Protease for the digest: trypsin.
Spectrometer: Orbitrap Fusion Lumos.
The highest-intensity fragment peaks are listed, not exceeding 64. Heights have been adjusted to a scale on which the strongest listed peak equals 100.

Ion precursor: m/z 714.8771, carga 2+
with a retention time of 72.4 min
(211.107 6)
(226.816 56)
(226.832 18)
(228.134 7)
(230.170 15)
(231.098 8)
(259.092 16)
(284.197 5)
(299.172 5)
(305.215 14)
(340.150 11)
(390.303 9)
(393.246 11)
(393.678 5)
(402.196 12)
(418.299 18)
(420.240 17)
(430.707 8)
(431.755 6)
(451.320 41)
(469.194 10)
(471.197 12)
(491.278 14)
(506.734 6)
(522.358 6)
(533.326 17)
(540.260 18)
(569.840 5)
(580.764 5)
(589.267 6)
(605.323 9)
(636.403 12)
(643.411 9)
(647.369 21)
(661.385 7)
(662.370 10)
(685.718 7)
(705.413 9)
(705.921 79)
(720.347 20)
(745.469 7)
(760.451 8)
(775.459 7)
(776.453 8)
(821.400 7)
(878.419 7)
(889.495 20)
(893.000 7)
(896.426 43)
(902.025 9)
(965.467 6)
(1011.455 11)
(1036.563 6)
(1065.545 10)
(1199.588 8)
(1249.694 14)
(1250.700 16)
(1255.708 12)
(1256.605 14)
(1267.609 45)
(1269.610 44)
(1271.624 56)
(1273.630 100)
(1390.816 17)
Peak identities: 540.260 = y4 | 896.426 = y7 +NLE | 1011.455 = y8 +D | 418.299 = b1 +[+304.2071]-I | 533.326 = b2 +D | 647.369 = b3 +N | 760.451 = b4 +L | 889.495 = b5 +E | 1036.563 = b6 +F | 878.419 = y7-H2O | 390.303 = a1 | 305.215 = tag ion
Peptide: [+304.2071]-IDNLEFMSR
Confidence in the match: near certain, 99%
Other possibilities: -
Modifications: a TMTpro tag on the N-terminus; Chemical formula: C56[13C]7H102N14[15N]2O19S; Calculated mass: 1427.7403 Da; Intensity explained: 18%; Backbone bonds with an ion: 6 of 8; Measured neutral mass: 1427.740 Da; Order not shown by the fragments: M7-R9